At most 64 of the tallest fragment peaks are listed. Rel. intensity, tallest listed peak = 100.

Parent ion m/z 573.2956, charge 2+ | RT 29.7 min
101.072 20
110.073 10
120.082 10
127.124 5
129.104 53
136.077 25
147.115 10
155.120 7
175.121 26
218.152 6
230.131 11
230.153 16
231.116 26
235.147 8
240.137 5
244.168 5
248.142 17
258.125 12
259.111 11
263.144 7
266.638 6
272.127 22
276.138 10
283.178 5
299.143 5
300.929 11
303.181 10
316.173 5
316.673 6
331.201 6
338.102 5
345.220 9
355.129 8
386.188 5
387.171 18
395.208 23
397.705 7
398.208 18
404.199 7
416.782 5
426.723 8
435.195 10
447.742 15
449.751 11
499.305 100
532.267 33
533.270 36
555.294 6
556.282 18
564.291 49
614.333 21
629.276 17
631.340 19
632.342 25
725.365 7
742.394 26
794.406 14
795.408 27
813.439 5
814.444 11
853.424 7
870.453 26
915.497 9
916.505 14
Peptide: QFQQDPVQR (confidence 99%)
PTMs: none
Molecular formula: C49H76N16O16
Theoretical neutral mass: 1144.5625 Da
Mass error: +12.3 ppm
Intensity explained: 41%
Source protein: Accessory secretory protein Asp4 (C122C_1332, A0ABM9V613)
Position in protein: 9-17
Observed mass: 1144.577 Da
Stretches of unproven order: Q1-F2, P6-V7
Interpreted peaks: 101.072 [a1] | 120.082 [imm. F] | 175.121 [y1] | 248.142 [a2] | 258.125 [b2-H2O] | 259.111 [b2-NH3] | 276.138 [b2] | 303.181 [y2] | 386.188 [b3-H2O] | 387.171 [b3-NH3] | 404.199 [b3] | 426.723 [y7-H2O++] | 499.305 [y4] | 564.291 [precursor-H2O++] | 614.333 [y5] | 629.276 [b5-H2O] | 725.365 [y6-NH3] | 742.394 [y6] | 853.424 [y7-NH3] | 870.453 [y7]

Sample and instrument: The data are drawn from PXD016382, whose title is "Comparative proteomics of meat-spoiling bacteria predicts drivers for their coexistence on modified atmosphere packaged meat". Sample conditions: material: bacterial cells; medium: meat simulation medium; time: exponential growth phase. Proteins were digested with trypsin. The fragmentation method was HCD, and the measurements were made on Q Exactive HF-X.